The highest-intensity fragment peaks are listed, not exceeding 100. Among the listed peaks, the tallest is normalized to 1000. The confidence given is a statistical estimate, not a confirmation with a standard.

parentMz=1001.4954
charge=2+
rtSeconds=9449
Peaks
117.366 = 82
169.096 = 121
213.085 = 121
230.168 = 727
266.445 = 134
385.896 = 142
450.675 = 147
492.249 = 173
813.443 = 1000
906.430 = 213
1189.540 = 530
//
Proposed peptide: (tmt)-LC(mmts)ASGAGAAPDPAVEEIR - low
Observed mass: 2000.976 Da
Peak identities:
169.096: internal-AP
213.085: internal-PD
230.168: tag ion
492.249: b2
813.443: y7
906.430: b8
1189.540: b11

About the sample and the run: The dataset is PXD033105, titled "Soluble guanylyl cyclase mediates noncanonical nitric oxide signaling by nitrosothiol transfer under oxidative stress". The study's record names Mus musculus and Rattus norvegicus. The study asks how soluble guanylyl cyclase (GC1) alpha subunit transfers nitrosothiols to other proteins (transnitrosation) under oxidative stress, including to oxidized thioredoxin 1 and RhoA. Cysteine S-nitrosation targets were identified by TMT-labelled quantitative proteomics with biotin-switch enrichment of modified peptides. Protease: trypsin. Instrument: Q Exactive HF.